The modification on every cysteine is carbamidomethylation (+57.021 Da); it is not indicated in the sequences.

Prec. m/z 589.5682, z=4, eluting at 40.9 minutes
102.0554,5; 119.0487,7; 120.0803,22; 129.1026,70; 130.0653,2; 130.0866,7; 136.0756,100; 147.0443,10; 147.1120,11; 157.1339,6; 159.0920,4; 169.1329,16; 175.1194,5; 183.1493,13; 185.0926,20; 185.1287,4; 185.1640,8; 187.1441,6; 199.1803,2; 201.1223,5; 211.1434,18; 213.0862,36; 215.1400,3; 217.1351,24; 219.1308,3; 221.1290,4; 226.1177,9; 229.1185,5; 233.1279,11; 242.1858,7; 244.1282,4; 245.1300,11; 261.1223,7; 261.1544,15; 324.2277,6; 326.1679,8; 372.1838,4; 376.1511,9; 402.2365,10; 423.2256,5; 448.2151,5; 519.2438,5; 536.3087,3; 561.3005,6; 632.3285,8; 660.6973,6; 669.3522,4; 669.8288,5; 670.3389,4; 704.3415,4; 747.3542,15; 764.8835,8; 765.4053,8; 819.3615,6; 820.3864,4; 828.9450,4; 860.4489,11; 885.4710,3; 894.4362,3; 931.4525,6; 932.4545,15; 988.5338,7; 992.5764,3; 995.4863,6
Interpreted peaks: 147.1120: y1 +K, 261.1544: y2 +N, 519.2438: y4 +EE, 632.3285: y5 +L, 747.3542: y6 +D, 860.4489: y7 +L, 988.5338: y8 +K, 764.8835: y13(2+), 828.9450: y14(2+) +K, 885.4710: y15(2+) +I, 660.6973: y17(3+) +PL, 261.1223: b2 +YP, 376.1511: b3 +D, 129.1026: y1-H2O, 130.0866: y1-NH3, 244.1282: y2-NH3, 372.1838: y3-H2O, 233.1279: a2, 324.2277: internal PLI, 423.2256: internal PDPL, 536.3087: internal PDPLI, 102.0554: immonium E, 136.0756: immonium Y
Possible peptides:
1. YPDPLIKPNDTIKLDLEENK 0.99
Chemical formula: C106H171N25O35
Monoisotopic mass: 2354.2369 Da
Matched intensity: 48%
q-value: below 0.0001

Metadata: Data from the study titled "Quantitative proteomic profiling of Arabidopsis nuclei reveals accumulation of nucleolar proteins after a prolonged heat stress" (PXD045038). Origin (species): Arabidopsis thaliana. Recorded for this sample: strain: Col-0; material: seedling nuclei; time: 15-day-old seedlings; medium: MS medium with 1% sucrose; extract: nuclear protein extract. Cleavage enzyme: trypsin. Spectrometer: Q Exactive Plus.